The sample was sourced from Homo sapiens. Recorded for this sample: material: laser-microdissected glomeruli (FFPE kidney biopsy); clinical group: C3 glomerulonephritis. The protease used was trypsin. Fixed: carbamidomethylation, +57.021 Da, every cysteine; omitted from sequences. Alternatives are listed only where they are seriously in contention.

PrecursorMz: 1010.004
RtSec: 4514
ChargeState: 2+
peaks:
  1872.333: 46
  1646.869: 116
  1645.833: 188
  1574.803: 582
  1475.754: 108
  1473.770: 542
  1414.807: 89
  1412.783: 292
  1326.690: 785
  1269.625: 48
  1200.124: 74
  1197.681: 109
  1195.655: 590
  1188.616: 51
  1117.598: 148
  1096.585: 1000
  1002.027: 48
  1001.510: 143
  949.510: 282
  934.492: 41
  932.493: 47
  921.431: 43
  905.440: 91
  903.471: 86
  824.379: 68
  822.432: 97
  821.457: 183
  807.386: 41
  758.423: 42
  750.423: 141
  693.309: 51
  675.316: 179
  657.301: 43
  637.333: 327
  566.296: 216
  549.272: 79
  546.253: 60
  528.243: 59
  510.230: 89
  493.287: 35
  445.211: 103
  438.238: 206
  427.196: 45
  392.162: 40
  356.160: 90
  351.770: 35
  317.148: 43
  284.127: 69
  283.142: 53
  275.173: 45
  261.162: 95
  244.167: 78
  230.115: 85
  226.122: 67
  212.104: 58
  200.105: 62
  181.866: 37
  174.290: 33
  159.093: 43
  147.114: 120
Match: GSTQATFMVFQALAQYQK - 99%
Mods: none
Backbone bonds with an ion: 14 of 17
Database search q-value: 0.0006
Observed mass: 2017.993 Da
Specificity: one end was not made by the enzyme
Order not shown by the fragments: G1-Q4
Identified fragments:
* 1096.585 = y9+
* 1326.690 = y11+
* 1195.655 = y10+
* 1574.803 = y13+
* 1473.770 = y12+
* 637.333 = y5+
* 949.510 = y8+
* 566.296 = y4+
* 438.238 = y3+
* 1645.833 = y14+
* 821.457 = y7+
* 675.316 = b7-H2O+
* 1001.510 = parent-NH3++
* 750.423 = y6+
* 147.114 = y1+
* 445.211 = b5+
* 905.440 = b9-H2O+
* 356.160 = b4-H2O+
* 230.115 = internal TQ
* 549.272 = y4-NH3+
* 824.379 = b8+
* 200.105 = internal QA
* 546.253 = b6+
* 528.243 = b6-H2O+
* 212.104 = internal TQ-H2O
* 693.309 = b7+
* 1269.625 = b12+
* 932.493 = y8-NH3+
* 275.173 = y2+
* 427.196 = b5-H2O+
* 317.148 = internal STQ